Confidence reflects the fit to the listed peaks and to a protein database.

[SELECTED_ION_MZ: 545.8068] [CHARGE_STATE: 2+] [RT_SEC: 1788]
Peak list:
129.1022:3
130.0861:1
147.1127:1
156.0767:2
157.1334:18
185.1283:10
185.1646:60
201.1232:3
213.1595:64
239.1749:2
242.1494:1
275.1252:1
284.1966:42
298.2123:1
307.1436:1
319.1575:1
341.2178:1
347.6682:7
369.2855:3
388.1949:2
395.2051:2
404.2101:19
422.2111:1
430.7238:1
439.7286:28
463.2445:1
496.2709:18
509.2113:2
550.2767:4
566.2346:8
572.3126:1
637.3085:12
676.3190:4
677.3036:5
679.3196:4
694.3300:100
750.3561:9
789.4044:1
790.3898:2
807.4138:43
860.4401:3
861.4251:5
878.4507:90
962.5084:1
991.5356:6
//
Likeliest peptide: VLAIGSSRC[+57.0215]K (firm)
Molecular formula: C45H83N15O14S; Precursor mass error: +2.4 ppm; Cleavages seen: 9 of 9; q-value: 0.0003
Identified fragments: 129.1022 y1-H2O | 130.0861 y1-NH3 | 147.1127 y1 | 157.1334 internal-LA-CO | 185.1283 internal-LA | 185.1646 a2 | 213.1595 b2 | 242.1494 internal-AIG | 284.1966 b3 | 298.2123 internal-LAI | 307.1436 y2 | 319.1575 y5++ | 347.6682 y6++ | 388.1949 internal-GSSR | 395.2051 y7-H2O++ | 404.2101 y7++ | 430.7238 y8-H2O++ | 439.7286 y8++ | 463.2445 y3 | 496.2709 y9++ | 550.2767 y4 | 637.3085 y5 | 676.3190 y6-H2O | 677.3036 y6-NH3 | 694.3300 y6 | 789.4044 y7-H2O | 790.3898 y7-NH3 | 807.4138 y7 | 860.4401 y8-H2O | 861.4251 y8-NH3 | 878.4507 y8 | 991.5356 y9

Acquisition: Proteins were cut into peptides with trypsin. Note that the data were acquired on Orbitrap Exploris 480 with HCD fragmentation.